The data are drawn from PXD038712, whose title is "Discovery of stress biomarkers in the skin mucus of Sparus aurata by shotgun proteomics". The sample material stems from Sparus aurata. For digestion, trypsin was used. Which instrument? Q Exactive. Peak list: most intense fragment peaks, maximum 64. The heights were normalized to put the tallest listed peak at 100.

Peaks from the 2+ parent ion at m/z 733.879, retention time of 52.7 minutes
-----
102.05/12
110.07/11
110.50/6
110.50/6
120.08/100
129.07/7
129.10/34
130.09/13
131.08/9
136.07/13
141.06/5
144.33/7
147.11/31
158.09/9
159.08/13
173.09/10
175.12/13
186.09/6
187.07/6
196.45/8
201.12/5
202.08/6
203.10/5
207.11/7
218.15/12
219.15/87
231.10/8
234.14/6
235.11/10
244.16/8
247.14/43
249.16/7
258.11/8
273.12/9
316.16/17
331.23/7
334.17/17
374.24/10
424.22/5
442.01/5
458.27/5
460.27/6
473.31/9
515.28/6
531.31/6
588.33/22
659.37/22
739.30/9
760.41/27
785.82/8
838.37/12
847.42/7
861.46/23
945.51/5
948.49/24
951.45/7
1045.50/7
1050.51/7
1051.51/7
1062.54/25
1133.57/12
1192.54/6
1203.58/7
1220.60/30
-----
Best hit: VFSANSTTAGAELAK (high, 99%)
Molecular formula: C63H103N17O23 | Share of listed intensity explained: 75% | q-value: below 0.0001 | Source protein: Phosphoribosyl pyrophosphate synthetase associated protein 1 (PRPSAP1, A0A671VCA6) | Protein positions: 35-49 | Observed mass: 1465.743 Da | Residues whose order the peaks leave open: V1-F2
Peaks accounted for: 147.11 is y1 +K, 218.15 is y2 +A, 331.23 is y3 +L, 460.27 is y4 +E, 531.31 is y5 +A, 588.33 is y6 +G, 659.37 is y7 +A, 760.41 is y8 +T, 861.46 is y9 +T, 948.49 is y10 +S, 1062.54 is y11 +N, 1133.57 is y12 +A, 1220.60 is y13 +S, 247.14 is b2 +VF, 334.17 is b3 +S, 129.10 is y1-H2O, 130.09 is y1-NH3, 201.12 is y2-NH3, 1203.58 is y13-NH3, 316.16 is b3-H2O, 219.15 is a2, 129.07 is int AG, 131.08 is int SA-CO, 141.06 is int SA-H2O, 158.09 is int AN-CO, 159.08 is int SA, 173.09 is int TA, 186.09 is int AN, 202.08 is int NS, 203.10 is int TT, 207.11 is int FS-CO, 235.11 is int FS, 273.12 is int SAN, 102.05 is immonium E, 120.08 is immonium F
Looks chimeric with: EAGPYLVSC[Carbamidomethyl]TSER (2+, m/z 734.84): 175.12 is y1, 258.11 is b3, 739.30 is y6, 838.37 is y7, 951.45 is y8